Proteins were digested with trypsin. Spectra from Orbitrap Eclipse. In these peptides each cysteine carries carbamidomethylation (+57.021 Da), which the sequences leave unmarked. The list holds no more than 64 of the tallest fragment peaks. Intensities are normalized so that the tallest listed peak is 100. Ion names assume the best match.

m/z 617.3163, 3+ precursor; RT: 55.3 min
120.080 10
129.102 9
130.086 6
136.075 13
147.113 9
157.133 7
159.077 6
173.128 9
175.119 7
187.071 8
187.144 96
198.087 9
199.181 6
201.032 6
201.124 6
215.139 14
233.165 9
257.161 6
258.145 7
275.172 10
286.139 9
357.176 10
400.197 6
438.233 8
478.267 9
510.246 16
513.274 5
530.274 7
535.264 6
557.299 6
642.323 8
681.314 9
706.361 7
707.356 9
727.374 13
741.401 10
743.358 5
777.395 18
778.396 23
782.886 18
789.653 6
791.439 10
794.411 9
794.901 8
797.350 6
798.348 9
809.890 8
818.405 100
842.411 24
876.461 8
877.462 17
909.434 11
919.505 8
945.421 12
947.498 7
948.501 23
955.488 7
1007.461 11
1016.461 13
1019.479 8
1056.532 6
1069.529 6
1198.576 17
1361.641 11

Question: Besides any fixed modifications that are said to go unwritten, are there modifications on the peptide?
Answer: No modification to report.

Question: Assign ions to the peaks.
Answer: 147.113 [y1 +K], 275.172 [y2 +Q], 438.233 [y3 +Y], 681.314 [y5 +NE], 794.411 [y6 +L], 909.434 [y7 +D], 782.886 [y13(2+)], 818.405 [y14(2+) +A], 215.139 [b2 +TL], 743.358 [b7], 1056.532 [b10 +VVD], 129.102 [y1-H2O], 130.086 [y1-NH3], 257.161 [y2-H2O], 258.145 [y2-NH3], 809.890 [y14-NH3(2+)], 187.144 [a2], 159.077 [int. AD-CO], 187.071 [int. AD], 357.176 [int. LNE], 136.075 [Imm-Y]

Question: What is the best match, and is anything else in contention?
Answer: TLAADRDVVDLNEYQK
Assignment confidence: 99%

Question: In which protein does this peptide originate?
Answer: Inositol polyphosphate-related phosphatase domain-containing protein (TGME49_202200, S8GNW3), residues 105 to 120.

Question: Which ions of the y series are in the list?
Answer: y1, y2, y3, y5, y6, y7, y13 and y14.